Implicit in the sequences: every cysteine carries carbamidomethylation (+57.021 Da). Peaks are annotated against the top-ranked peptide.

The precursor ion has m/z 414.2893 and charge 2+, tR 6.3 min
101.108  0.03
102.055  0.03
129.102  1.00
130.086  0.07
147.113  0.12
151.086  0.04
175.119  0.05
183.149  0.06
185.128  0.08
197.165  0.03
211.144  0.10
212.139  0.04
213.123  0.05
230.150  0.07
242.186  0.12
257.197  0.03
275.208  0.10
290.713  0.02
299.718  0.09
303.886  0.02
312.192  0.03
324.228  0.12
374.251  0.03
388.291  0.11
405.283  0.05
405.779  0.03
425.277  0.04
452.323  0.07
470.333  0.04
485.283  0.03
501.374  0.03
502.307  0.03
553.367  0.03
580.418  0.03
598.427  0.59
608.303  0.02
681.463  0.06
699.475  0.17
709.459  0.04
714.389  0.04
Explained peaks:
y1: 147.113
y2: 275.208
y3: 388.291
y4: 501.374
y5: 598.427
y5(2+): 299.718
y6: 699.475
b2: 230.150
b5: 553.367
b6: 681.463
y1-H2O: 129.102
y1-NH3: 130.086
y2-H2O: 257.197
b2-H2O: 212.139
b2-NH3: 213.123
a1: 101.108
precursor-H2O(2+): 405.283
precursor-NH3(2+): 405.779
internal PI-CO: 183.149
internal PI: 211.144
internal LK: 242.186
internal TPI: 312.192
internal PIL: 324.228
internal TPIL: 425.277
internal PILK: 452.323
Best hit: KTPILKK
Chance of being right: 99%
Formula: C39H74N10O9 | Explained intensity: 86% | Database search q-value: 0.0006 | From protein: Titin (TTN, Q8WZ42) | Position in protein: 9490-9496 | Protein's organism: Homo sapiens | Measured neutral mass: 826.564 Da | Order not fixed by the main ion series: none

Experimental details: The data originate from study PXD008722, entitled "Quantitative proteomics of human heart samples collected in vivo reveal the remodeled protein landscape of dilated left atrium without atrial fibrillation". The sample under study is from Homo sapiens. Sample conditions: material: right atrium biopsy; clinical group: mitral valve regurgitation; fraction: 5. Protein cleavage by trypsin. Run on Q Exactive, fragmented with HCD.